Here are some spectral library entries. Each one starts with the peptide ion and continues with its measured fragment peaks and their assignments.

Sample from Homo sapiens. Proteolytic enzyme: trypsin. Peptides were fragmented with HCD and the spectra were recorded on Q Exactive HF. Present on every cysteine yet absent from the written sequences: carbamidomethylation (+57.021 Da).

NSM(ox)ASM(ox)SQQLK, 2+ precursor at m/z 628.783
129.102	13	y1-H2O
130.086	5	y1-NH3
147.113	19	y1
152.057	4	?
154.050	5	?
156.077	4	?
166.061	11	?
167.092	14	?
174.087	7	a2
175.119	13	?
195.088	28	?
202.082	5	b2
204.077	5	?
211.119	12	?
221.103	8	?
222.087	21	?
235.075	5	?
239.114	100	?
244.165	11	?
256.165	12	?
258.144	6	?
260.197	7	y2
267.108	11	?
275.171	6	?
322.154	7	?
327.239	4	?
331.107	5	b3-H2O
349.117	8	b3
350.146	6	?
366.140	4	?
368.156	36	?
370.209	8	?
371.229	4	y3-NH3
374.240	4	?
388.254	9	y3
439.194	11	?
445.276	4	?
451.195	4	?
515.258	10	?
547.271	25	?
567.251	12	?
571.270	5	?
579.270	31	?
588.791	8	?
597.796	35	?
603.346	7	y5
611.318	4	?
620.789	6	?
680.336	6	?
692.338	15	?
750.381	4	y6
756.398	18	?
773.411	8	y7-CH4SO
820.397	11	?
827.435	47	?
837.412	16	y7
844.449	9	y8-CH4SO
891.434	34	?
908.449	15	y8
938.468	9	?
956.478	100	?
991.488	4	y9-CH4SO
1002.473	5	?
1020.476	61	?
Estimated confidence: 0.99

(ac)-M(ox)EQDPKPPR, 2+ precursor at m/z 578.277
126.055	6	?
129.066	4	?
129.102	20	?
136.062	4	?
136.075	9	?
147.076	4	?
147.113	5	?
149.045	7	?
162.058	4	a1
167.055	6	?
175.119	19	y1
190.053	49	b1
221.084	9	?
222.085	3	?
226.118	7	?
226.155	30	internal-PK
227.102	3	?
239.094	10	?
240.097	14	internal-EQ-H2O
244.093	4	internal-QD
255.097	7	b2-CH4SO
258.108	5	internal-EQ
272.172	9	y2
285.009	10	?
297.689	27	y5^2
299.061	9	?
304.163	4	?
319.095	5	b2
336.121	3	?
338.098	3	?
341.180	3	internal-DPK
352.197	8	y3-NH3
355.070	24	?
355.124	12	internal-EQD-H2O
356.070	29	?
356.108	5	?
357.067	13	?
369.224	63	y3
373.135	10	internal-EQD
383.156	4	b3-CH4SO
410.226	3	y7-H2O^2
410.720	5	y7-NH3^2
418.994	3	?
419.233	5	y7^2
419.996	4	?
474.748	4	y8-H2O^2
483.753	6	y8^2
497.317	4	y4
498.182	6	b4-CH4SO
503.257	4	?
514.298	12	?
521.744	4	?
530.256	10	?
537.767	4	?
546.277	37	prec-CH4SO^2
594.371	100	y5
627.357	4	?
709.398	15	y6
721.310	6	?
834.394	10	?
837.456	8	y7
962.450	7	?
966.499	15	y8
1059.506	8	?
Estimated confidence: 0.99

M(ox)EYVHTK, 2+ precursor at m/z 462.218
120.081	8	?
129.102	100	y1-H2O
130.086	37	y1-NH3
136.076	28	imm(Y)
147.113	63	y1
158.093	6	?
167.082	9	?
175.119	36	?
185.092	19	?
213.088	7	b2-CH4SO
217.082	12	?
237.135	8	?
239.105	6	?
239.115	9	?
240.134	19	?
246.157	17	?
247.129	6	?
248.161	30	y2
249.089	18	a2
251.151	6	?
258.145	12	?
261.156	6	?
276.156	6	?
277.085	13	b2
287.042	9	?
288.203	6	?
289.207	6	?
303.098	7	?
306.643	6	?
315.617	6	?
321.132	6	?
323.603	21	?
324.128	14	?
325.125	13	?
331.593	6	?
332.117	27	?
333.113	11	?
335.125	8	?
340.104	16	?
359.028	16	?
367.210	18	y3-H2O
369.051	11	?
376.151	9	b3-CH4SO
385.219	26	y3
393.692	7	?
397.220	13	?
399.710	9	?
400.197	11	internal-YVH
421.216	11	?
423.223	9	?
430.220	24	prec-CH4SO^2
440.148	11	b3
443.298	7	?
453.714	16	?
466.277	7	y4-H2O
484.288	21	y4
538.250	7	?
647.351	27	y5
649.285	9	?
667.292	13	?
758.381	10	y6-H2O
768.367	10	?
776.394	11	y6
786.378	19	?
Estimated confidence: 0.99